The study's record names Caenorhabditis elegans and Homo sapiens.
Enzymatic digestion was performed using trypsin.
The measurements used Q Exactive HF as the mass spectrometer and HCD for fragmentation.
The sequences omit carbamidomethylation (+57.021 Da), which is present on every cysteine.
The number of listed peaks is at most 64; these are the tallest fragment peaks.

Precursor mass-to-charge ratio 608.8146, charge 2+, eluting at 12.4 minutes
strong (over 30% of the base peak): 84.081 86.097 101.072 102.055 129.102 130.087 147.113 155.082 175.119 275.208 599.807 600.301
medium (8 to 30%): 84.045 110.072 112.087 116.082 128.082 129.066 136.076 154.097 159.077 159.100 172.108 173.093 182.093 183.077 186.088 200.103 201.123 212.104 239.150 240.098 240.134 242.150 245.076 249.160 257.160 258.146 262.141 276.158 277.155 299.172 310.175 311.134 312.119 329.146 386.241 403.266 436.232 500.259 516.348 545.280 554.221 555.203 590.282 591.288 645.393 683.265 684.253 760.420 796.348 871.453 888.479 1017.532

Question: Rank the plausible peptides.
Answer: QAEQDEIQKK (confidence 0.99)

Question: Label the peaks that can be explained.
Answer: 84.05 = E-H2O immonium | 84.08 = K-NH3 immonium | 86.10 = L/I immonium | 101.07 = a1+ | 102.06 = E immonium | 129.10 = y1-H2O+ | 130.09 = y1-NH3+ | 147.11 = y1+ | 172.11 = a2+ | 182.09 = b2-H2O+ | 183.08 = b2-NH3+ | 200.10 = b2+ | 242.15 = internal IQ | 245.08 = internal DE | 257.16 = internal QK | 275.21 = y2+ | 311.13 = b3-H2O+ | 312.12 = b3-NH3+ | 329.15 = b3+ | 386.24 = y3-NH3+ | 403.27 = y3+ | 436.23 = y7-NH3++ | 500.26 = y8-H2O++ | 516.35 = y4+ | 554.22 = b5-H2O+ | 555.20 = b5-NH3+ | 599.81 = parent-H2O++ | 600.30 = parent-NH3++ | 645.39 = y5+ | 683.27 = b6-H2O+ | 684.25 = b6-NH3+ | 760.42 = y6+ | 796.35 = b7-H2O+ | 871.45 = y7-NH3+ | 888.48 = y7+

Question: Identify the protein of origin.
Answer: Eukaryotic translation initiation factor 3 subunit A (egl-45, P34339, Caenorhabditis elegans), residues 636 to 645.

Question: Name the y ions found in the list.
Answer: y1, y2, y3, y4, y5, y6 and y7.

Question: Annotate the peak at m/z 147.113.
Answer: mz=147.113; ion=y1+; description=the last residue (K), charge 1+